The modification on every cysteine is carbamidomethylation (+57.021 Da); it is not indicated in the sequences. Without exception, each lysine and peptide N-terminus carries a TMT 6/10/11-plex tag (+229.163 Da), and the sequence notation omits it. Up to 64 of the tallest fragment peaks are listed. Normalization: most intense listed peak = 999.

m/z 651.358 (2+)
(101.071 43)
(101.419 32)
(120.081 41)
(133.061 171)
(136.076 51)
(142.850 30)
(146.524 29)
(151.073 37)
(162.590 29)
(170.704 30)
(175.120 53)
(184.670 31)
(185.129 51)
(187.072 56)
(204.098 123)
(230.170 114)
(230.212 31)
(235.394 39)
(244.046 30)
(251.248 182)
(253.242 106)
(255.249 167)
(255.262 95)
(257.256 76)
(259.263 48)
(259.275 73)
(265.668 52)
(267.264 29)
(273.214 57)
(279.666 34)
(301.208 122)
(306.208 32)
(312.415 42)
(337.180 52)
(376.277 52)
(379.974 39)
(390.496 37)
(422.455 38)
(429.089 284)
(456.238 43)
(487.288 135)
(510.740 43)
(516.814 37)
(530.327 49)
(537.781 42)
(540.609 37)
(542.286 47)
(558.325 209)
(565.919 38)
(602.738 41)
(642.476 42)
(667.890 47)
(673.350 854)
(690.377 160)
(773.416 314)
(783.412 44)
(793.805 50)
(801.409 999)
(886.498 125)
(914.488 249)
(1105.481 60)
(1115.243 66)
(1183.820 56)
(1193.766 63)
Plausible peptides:
* AWADQIIAAN, probability 99%
Mods: only the fixed ones | Molecular formula: C56[13C]4H93N14[15N]O17 | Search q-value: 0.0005 | Measured neutral mass: 1300.701 Da | Order not shown by the fragments: I7-A8
What each peak is:
imm. Q 101.07
y1 133.06
int IA 185.13
y2-NH3 187.07
y2 204.10
whole tag 230.17
a1 273.21
b1 301.21
b2 487.29
a3 530.33
b3 558.33
b4 673.35
a5 773.42
b5 801.41
a6 886.50
b6 914.49

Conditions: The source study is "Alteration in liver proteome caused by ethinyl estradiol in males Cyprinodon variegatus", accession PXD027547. Species: Cyprinodon variegatus. Recorded for this sample: run type: fraction series; material: liver; sex: male; TMT mix: 5 ethinyl estradiol 100 ng/L pools and 5 solvent control (DMSO) pools; time: 7 days exposure. The sample was digested using trypsin. Tandem mass spectra were obtained on LTQ Orbitrap Elite.